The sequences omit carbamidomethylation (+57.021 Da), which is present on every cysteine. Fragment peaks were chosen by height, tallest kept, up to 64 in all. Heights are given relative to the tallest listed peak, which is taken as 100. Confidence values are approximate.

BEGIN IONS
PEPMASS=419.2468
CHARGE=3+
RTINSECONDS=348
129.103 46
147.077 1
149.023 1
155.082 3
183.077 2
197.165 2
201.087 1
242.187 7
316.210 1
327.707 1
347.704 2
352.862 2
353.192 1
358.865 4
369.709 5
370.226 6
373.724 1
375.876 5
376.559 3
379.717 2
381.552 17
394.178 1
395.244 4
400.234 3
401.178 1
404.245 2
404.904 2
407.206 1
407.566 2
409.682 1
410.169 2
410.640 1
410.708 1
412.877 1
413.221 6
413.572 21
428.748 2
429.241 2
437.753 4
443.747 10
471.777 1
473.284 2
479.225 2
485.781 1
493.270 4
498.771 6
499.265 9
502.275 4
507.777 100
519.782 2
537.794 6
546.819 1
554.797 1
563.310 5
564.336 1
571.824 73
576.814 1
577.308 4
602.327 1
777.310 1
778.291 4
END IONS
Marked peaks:
* 147.077 = y1 +Q
* 473.284 = y4 +ARV
* 602.327 = y5 +E
* 379.717 = y6++ +R
* 443.747 = y7++ +Q
* 507.777 = y8++ +Q
* 571.824 = y9++ +K
* 381.552 = y9+++
* 242.187 = b2 +IK
* 327.707 = b5++ +QQR
* 498.771 = y8-H2O++
* 499.265 = y8-NH3++
* 563.310 = y9-NH3++
* 546.819 = b9-NH3++
* 413.572 = p-NH3+++
* 183.077 = int. EA-H2O
* 201.087 = int. EA
Candidate sequences:
1. IKQQREARVQ	0.99
Modifications: none
Formula: C52H94N20O16
Error: +2.3 ppm
Explained intensity: 63%
Bond coverage: 7 of 9
From protein: Glucose-6-phosphate isomerase (GPI, P06744)
Residues: 549-558
Order taken from the database: A7-V9

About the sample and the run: Sample source (organism): Homo sapiens. Conditions of this sample: strain: A375; material: melanoma cells; genotype: wild type; extract: MHC class I immunopeptides (mild acid elution); method: Orbitrap Astral, data dependent acquisition. Protease digestion: not performed. Peptides were fragmented with HCD.